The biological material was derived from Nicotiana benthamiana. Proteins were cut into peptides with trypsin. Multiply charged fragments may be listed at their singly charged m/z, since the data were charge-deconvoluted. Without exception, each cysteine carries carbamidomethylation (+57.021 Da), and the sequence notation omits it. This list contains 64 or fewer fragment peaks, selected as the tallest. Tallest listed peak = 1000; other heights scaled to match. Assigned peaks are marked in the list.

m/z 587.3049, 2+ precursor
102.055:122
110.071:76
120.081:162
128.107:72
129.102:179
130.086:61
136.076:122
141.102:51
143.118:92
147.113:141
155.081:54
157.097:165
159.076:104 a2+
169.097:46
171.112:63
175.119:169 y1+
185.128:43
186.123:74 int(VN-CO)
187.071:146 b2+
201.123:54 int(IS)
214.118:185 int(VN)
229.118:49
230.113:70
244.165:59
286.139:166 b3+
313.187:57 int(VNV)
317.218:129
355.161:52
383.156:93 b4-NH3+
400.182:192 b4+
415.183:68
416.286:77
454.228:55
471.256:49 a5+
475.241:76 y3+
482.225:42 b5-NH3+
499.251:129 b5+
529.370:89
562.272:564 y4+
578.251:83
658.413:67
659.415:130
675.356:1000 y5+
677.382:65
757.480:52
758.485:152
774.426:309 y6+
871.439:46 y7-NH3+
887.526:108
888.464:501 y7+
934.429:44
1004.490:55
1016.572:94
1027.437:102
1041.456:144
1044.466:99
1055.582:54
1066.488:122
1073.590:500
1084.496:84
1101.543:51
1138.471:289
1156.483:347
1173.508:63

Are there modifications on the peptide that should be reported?
None.

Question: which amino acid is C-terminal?
Residue: arginine (R).

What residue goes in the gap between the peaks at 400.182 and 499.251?
Measured gap 99.069 versus residue mass 99.068: a match to valine (V).

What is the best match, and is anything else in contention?
ADVNVISWNR
ID confidence: confident, 99%
Other contenders: none in contention

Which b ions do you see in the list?
b2, b3, b4 and b5.

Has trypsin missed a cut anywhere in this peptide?
None were missed.

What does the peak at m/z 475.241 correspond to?
m/z 475.241 is labelled y3+, which refers to the last 3 residues (WNR), charge 1+.

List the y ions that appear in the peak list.
y1, y3, y4, y5, y6 and y7.